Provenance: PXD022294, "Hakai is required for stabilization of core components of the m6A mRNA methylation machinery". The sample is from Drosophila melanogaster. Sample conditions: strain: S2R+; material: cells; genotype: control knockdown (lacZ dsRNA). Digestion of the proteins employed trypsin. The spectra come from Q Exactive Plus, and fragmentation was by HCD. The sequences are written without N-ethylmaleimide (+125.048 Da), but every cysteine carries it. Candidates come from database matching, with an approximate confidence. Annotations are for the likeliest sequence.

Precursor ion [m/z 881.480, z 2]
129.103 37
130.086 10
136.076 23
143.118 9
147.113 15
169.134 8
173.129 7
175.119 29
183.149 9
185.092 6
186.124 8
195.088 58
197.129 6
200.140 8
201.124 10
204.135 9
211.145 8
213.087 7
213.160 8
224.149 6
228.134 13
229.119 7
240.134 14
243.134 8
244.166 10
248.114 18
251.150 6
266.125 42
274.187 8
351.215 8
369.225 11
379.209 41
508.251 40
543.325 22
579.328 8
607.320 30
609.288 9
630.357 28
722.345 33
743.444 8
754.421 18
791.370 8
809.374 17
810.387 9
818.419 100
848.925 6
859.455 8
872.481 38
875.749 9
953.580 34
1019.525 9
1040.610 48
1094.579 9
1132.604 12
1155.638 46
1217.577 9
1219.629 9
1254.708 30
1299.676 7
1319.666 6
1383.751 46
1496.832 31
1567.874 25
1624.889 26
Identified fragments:
y(1) +R	175.119
y(5)	543.325
y(6) +S	630.357
y(7) +L	743.444
y(9) +PL	953.580
y(10) +S	1040.610
y(11) +D	1155.638
y(12) +V	1254.708
y(13) +E	1383.751
y(14) +I	1496.832
y(15) +A	1567.874
y(16) +G	1624.889
b(2) +HG	195.088
b(3) +A	266.125
b(4) +I	379.209
b(5) +E	508.251
b(6) +V	607.320
b(7) +D	722.345
b(8) +S	809.374
b(10) +PL	1019.525
b(11) +L	1132.604
b(12) +S	1219.629
b(3)-H2O	248.114
b(8)-H2O	791.370
a(4)	351.215
a(6)	579.328
precursor-H2O 2+	872.481
internal LS-CO	173.129
internal PL-CO	183.149
internal SP	185.092
internal LS	201.124
internal PL	211.145
internal EV	229.119
internal IE	243.134
Suggested sequence: HGAIEVDSPLLSPLSAR (confident, 99%)
Modifications: none | Formula: C77H128N22O25 | Explained intensity: 66% | Bonds covered: 12 of 16 | Taxon: Drosophila melanogaster | Residues the ladder does not order: P9-L10, P13-A16